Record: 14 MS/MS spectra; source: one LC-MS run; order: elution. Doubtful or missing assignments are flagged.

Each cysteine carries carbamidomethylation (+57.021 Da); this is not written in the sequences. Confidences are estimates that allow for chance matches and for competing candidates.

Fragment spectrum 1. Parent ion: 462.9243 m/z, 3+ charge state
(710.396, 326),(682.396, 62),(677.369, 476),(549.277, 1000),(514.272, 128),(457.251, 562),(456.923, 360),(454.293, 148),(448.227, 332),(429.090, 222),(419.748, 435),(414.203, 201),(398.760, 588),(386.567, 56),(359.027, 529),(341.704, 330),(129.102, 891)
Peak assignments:
549.277,y4
457.251,prec-NH3^3
677.369,y5
419.748,b7^2
456.923,prec-H2O^3
448.227,y3
710.396,b6
514.272,b4
682.396,a6
386.567,y9^3
Rank 1: NDRKPVKTWSR
Est. probability: 0.90
Molecular formula: C60H99N21O17 | Calculated monoisotopic mass: 1385.7528 Da | Bond coverage: 5 of 10 | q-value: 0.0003 | Neutral mass: 1385.751 Da | Order not fixed by the main ion series: N1-D2, R3-K4, P5-V6, W9-R11

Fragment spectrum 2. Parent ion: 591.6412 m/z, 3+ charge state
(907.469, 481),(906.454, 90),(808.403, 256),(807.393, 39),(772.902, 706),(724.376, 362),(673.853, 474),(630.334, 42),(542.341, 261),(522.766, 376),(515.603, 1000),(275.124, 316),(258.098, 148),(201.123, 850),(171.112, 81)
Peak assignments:
515.603,y16^3
201.123,a2
772.902,y16^2
673.853,y14^2
724.376,y15^2
542.341,y5
630.334,y13^2
Rank 1: DLPTSGSASASKEPAAKR
Est. probability: 0.90
Molecular formula: C73H125N23O28 | Calculated monoisotopic mass: 1771.9064 Da | Bond coverage: 5 of 17 | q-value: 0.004 | Neutral mass: 1771.902 Da | Order not fixed by the main ion series: D1-L2, G6-E13, P14-R18

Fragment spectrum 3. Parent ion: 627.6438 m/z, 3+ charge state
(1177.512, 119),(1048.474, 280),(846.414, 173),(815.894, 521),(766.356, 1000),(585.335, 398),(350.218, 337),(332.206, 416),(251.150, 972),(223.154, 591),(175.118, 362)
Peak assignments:
766.356,y12^2
251.150,b2
223.154,a2
815.894,y13^2
332.206,b3-H2O
175.118,y1
350.218,b3
1048.474,y8
846.414,y6
1177.512,y9
Rank 1: HLVPEKESDNENWKR
Est. probability: 0.90
Molecular formula: C81H125N25O27 | Calculated monoisotopic mass: 1879.9177 Da | Bond coverage: 6 of 14 | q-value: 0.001 | Neutral mass: 1879.910 Da | Order not fixed by the main ion series: H1-L2, P4-K6, S8-D9, N10-K14

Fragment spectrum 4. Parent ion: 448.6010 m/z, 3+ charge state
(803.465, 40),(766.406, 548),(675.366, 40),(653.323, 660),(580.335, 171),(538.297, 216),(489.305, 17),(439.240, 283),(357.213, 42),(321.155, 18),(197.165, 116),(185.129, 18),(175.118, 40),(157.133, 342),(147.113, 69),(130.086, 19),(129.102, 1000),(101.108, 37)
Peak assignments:
129.102,y1-H2O
157.133,a2
580.335,y11^2
147.113,y1
803.465,y8
675.366,y7
101.108,Imm-K
130.086,y1-NH3
185.129,b2
489.305,y5
Rank 1: AIDKLKADGTLAK
Est. probability: 0.45
Not ruled out: ALDKLKADGTLAK, probability 0.45
The sequence fits with Ile and with Leu.
Neutral mass: 1342.781 Da
Likely co-fragmented peptide: KLDVTYR (2+), giving y1 175.118, b3 357.213, y4 538.297, y5 653.323, y6 766.406

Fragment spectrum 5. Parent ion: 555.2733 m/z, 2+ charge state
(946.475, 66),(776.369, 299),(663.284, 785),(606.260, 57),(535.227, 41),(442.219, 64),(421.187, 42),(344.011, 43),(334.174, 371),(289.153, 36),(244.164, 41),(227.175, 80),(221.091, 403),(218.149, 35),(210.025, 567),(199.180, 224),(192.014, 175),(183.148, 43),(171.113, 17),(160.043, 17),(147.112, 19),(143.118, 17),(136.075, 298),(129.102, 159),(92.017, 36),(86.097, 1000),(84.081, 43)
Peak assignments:
86.097,Imm-L/I
663.284,y7
221.091,b2
334.174,b3
776.369,y8
136.075,Imm-Y
199.180,LI-CO internal
129.102,y1-H2O
227.175,LI internal
946.475,y10
606.260,y6
84.081,Imm-K-NH3
421.187,y4
535.227,y5
147.112,y1
171.113,GL internal
143.118,GL-CO internal
Rank 1: YGLIGANGCGK
Est. probability: 0.99
Molecular formula: C47H76N14O15S | Calculated monoisotopic mass: 1108.5335 Da | Bond coverage: 8 of 10 | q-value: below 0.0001 | Neutral mass: 1108.532 Da | Order not fixed by the main ion series: G8-G10

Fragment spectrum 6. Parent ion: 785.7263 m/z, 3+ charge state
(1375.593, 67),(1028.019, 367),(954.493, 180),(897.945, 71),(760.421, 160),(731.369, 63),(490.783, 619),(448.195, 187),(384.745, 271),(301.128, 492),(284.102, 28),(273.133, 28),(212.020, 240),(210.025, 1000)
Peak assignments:
490.783,y9^2
301.128,b2
1028.019,y18^2
384.745,y7^2
448.195,b3
954.493,y17^2
760.421,y14^2
897.945,y16^2
1375.593,b11
731.369,y19^3
273.133,a2
Rank 1: YHFLCDAPQKDPDGRPAVIR
Est. probability: 0.90
Molecular formula: C104H159N31O30S | Calculated monoisotopic mass: 2354.1590 Da | Bond coverage: 7 of 19 | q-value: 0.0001 | Neutral mass: 2354.157 Da | Order not fixed by the main ion series: C5-D6, A7-D11, P12-D13, G14-R20

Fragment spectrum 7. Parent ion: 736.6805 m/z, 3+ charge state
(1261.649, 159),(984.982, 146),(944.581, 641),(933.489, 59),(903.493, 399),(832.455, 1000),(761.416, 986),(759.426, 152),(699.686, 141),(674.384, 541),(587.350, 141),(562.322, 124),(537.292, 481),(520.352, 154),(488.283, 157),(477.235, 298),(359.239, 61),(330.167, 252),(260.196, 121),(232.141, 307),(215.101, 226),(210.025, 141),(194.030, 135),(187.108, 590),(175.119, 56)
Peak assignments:
832.455,y8
761.416,y7
187.108,a2
674.384,y6
903.493,y9
215.101,b2
488.283,y4
587.350,y5
359.239,y3
175.119,y1
Rank 1: DVSEQTAAASDETAASSVELAR
Est. probability: 0.75
Not ruled out: DVSDQTAAASEETAASSVELAR, probability 0.10
Another sequence also explains some of the peaks.
Neutral mass: 2207.020 Da

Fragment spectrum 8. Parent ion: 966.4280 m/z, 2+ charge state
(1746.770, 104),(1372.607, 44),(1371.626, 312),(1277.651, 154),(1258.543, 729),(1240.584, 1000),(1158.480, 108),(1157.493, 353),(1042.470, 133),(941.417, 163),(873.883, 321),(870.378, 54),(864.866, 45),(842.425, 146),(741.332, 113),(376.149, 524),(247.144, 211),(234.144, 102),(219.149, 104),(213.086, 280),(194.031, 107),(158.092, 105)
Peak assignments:
1258.543,y12
376.149,PDY internal
1157.493,y11
873.883,y16^2
1371.626,y13
213.086,PD internal
941.417,y9
1042.470,y10
741.332,y7
158.092,a2
1746.770,y16
234.144,y2
870.378,y8
864.866,y16-H2O^2
Rank 1: NAPDYLTDTAESGYAESK
Est. probability: 0.99
Molecular formula: C82H122N20O34 | Calculated monoisotopic mass: 1930.8432 Da | Bond coverage: 9 of 17 | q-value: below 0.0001 | Neutral mass: 1930.841 Da | Order not fixed by the main ion series: N1-A2, P3-Y5, S12-E16, S17-K18

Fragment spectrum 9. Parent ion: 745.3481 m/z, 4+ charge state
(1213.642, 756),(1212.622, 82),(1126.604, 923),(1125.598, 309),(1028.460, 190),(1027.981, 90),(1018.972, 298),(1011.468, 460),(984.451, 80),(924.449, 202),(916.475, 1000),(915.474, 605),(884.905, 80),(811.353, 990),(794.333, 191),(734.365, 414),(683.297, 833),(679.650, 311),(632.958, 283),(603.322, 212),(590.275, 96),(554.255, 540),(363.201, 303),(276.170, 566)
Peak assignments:
811.353,y6
683.297,y5
554.255,y4
1011.468,y8
734.365,b6
1018.972,b18-H2O^2
632.958,b16^3
603.322,b5
794.333,y6-NH3
590.275,b15^3
884.905,b15^2
984.451,b17^2
Rank 1: GREFIMKDAYSFHADQASLQETYDR
Est. probability: 0.90
Molecular formula: C130H192N36O43S | Calculated monoisotopic mass: 2977.3665 Da | Bond coverage: 8 of 24 | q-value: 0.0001 | Neutral mass: 2977.363 Da | Order not fixed by the main ion series: G1-I5, K7-D15, S18-L19, T22-R25

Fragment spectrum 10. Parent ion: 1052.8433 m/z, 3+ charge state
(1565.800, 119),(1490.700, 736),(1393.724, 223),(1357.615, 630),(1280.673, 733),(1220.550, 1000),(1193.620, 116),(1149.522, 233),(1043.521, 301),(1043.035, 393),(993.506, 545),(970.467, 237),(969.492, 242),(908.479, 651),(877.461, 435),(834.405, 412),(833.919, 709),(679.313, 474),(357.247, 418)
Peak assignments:
1220.550,y11
1490.700,b14
833.919,y15^2
1357.615,y12
679.313,y12^2
877.461,b7
834.405,y7
970.467,y18^2
1149.522,y10
Rank 1: MLRELYAPGADSGEPIVHAEGEECGLVTR
Est. probability: 0.90
Molecular formula: C134H214N38O46S2 | Calculated monoisotopic mass: 3155.5016 Da | Bond coverage: 7 of 28 | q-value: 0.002 | Neutral mass: 3155.508 Da | Order not fixed by the main ion series: M1-A7, P8-D11, S12-E14, P15-V17, E20-E22, E23-R29

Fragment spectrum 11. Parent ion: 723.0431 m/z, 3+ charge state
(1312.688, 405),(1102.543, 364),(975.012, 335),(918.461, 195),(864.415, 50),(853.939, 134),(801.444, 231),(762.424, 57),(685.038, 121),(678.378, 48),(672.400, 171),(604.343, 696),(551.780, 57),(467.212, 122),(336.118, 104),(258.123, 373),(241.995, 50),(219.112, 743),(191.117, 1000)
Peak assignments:
191.117,a2
219.112,b2
604.343,y6
1312.688,y13
1102.543,y11
975.012,y19^2
918.461,y18^2
853.939,y17^2
551.780,y11^2
Rank 1: AFLESIGHPLPATNDPAAFAK
Est. probability: 0.90
Molecular formula: C100H151N25O29 | Calculated monoisotopic mass: 2166.1110 Da | Bond coverage: 6 of 20 | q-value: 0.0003 | Neutral mass: 2166.107 Da | Order not fixed by the main ion series: A1-F2, S5-H8, P9-L10, P11-D15, P16-K21

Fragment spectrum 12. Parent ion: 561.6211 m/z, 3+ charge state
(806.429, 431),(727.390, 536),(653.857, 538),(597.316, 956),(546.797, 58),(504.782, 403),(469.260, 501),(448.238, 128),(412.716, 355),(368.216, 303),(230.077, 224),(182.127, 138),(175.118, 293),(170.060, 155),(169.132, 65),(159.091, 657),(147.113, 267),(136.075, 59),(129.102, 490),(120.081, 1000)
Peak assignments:
120.081,Imm-F
597.316,y10^2
653.857,y11^2
727.390,y12^2
368.216,y6^2
175.118,y1
230.077,b2
136.075,Imm-Y
546.797,y9^2
Rank 1: NDFLTELDALGYRR
Est. probability: 0.90
Molecular formula: C74H115N21O24 | Calculated monoisotopic mass: 1681.8424 Da | Bond coverage: 6 of 13 | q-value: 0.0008 | Neutral mass: 1681.841 Da | Order not fixed by the main ion series: N1-D2, E6-D8, A9-R13

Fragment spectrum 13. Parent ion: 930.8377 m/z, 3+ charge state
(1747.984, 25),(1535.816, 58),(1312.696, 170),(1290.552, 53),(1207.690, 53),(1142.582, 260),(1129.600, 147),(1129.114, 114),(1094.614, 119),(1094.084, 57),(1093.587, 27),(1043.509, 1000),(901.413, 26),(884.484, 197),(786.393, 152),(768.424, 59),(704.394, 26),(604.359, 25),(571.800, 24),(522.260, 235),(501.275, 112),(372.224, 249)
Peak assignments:
1043.509,y9
1142.582,y10
522.260,y9^2
884.484,b8
1312.696,y12
1094.614,b10
768.424,b15^2
1535.816,b15
1207.690,b11
704.394,b13^2
604.359,b11^2
1747.984,b17
571.800,y10^2
Rank 1: GRILDDTLPLLAEAGIVPTENPDKSR
Est. probability: 0.90
Molecular formula: C121H204N34O41 | Calculated monoisotopic mass: 2789.4923 Da | Bond coverage: 8 of 25 | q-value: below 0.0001 | Neutral mass: 2789.491 Da | Order not fixed by the main ion series: G1-L8, P9-L10, A12-E13, P18-R26

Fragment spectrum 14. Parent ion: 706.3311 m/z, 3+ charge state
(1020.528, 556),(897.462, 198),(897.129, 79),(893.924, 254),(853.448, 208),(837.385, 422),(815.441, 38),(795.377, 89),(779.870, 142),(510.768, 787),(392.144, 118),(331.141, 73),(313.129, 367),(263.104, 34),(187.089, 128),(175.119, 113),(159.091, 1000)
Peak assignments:
159.091,Imm-W
510.768,y8^2
1020.528,y8
837.385,y13^2
313.129,b3-H2O
893.924,y14^2
779.870,y12^2
392.144,DFE internal
175.119,y1
795.377,y6
331.141,b3
263.104,DF internal
Rank 1: GSWLDFEFDPKDCVFVR
Est. probability: 0.90
Molecular formula: C98H137N23O28S | Calculated monoisotopic mass: 2115.9724 Da | Bond coverage: 6 of 16 | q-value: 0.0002 | Neutral mass: 2115.971 Da | Order not fixed by the main ion series: G1-W3, F6-D9, P10-K11, D12-V16

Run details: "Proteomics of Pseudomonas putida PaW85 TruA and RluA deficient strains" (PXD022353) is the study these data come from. The sample was obtained from Pseudomonas putida KT2440. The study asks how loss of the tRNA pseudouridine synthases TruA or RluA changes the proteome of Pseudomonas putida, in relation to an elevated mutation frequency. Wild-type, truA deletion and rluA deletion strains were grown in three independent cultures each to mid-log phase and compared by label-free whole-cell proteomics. Sample details: strain: PaW85 (KT2440 isogenic); material: whole cells; genotype: rluA deletion; medium: M9 glucose + casamino acids; time: mid-log phase. Digest: trypsin. Data were collected on LTQ Orbitrap XL.